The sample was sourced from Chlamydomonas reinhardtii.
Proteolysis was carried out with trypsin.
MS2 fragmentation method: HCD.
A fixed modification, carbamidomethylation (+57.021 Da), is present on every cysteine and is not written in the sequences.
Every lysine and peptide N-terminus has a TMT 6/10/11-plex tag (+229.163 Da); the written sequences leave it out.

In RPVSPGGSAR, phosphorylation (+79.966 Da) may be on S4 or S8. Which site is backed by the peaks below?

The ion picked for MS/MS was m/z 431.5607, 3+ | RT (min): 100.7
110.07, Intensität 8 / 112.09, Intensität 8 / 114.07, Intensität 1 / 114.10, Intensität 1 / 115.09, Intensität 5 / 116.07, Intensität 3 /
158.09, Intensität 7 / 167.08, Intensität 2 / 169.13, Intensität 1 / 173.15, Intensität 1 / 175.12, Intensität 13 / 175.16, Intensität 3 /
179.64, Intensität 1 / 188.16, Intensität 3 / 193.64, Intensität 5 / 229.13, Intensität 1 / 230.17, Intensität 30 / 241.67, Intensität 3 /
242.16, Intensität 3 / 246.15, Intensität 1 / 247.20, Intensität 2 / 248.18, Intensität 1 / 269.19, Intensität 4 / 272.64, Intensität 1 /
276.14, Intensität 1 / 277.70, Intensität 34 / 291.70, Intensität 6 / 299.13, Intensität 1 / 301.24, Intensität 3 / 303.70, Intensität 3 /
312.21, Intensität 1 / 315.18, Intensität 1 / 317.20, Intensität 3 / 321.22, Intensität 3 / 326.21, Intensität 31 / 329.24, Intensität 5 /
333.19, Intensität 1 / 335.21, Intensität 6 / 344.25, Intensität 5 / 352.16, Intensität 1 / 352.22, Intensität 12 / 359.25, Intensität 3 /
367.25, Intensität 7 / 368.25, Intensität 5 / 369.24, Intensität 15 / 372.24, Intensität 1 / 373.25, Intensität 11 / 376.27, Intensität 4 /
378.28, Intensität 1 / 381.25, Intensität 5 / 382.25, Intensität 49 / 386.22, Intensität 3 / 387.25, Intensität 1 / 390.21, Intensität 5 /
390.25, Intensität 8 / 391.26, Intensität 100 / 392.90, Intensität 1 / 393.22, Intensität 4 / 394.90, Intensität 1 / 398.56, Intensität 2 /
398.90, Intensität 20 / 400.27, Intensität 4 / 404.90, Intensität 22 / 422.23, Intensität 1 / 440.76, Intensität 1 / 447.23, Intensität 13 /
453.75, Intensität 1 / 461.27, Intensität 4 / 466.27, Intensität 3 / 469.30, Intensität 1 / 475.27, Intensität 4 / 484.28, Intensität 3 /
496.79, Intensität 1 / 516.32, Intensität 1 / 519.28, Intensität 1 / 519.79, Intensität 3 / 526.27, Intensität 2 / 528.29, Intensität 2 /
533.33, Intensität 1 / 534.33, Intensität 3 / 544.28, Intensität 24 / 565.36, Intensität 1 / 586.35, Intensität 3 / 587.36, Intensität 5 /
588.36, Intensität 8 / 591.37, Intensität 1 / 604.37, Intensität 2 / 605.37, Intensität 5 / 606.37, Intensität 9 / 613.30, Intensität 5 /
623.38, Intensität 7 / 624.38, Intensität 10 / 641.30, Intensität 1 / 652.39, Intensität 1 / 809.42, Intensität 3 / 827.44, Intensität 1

The assignment to S4 agrees with y(4) at 390.21, y(5) at 447.23 and y(6) at 544.28, while the assignment to S8 does not. Modified at S4: RPVS(+79.97)PGGSAR.

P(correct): 99%
Explained peaks: 326.21 b(4)-98(2+) | 230.17 whole tag | 544.28 y(6) | 398.90 precursor-98(3+) | 175.12 y(1) | 447.23 y(5) | 112.09 immonium R-17 | 158.09 y(1)-17 | 291.70 b(3)(2+) | 390.21 y(4) | 193.64 b(1)(2+) | 613.30 y(7)-98 | 475.27 b(8)-98(2+) | 809.42 y(9)-98 | 242.16 b(2)(2+) | 526.27 y(6)-18 | 272.64 y(6)(2+) | 246.15 y(2) | 229.13 y(2)-17 | 565.36 b(3)-17 | 299.13 int. PGGS | 315.18 y(3)-18 | 333.19 y(3)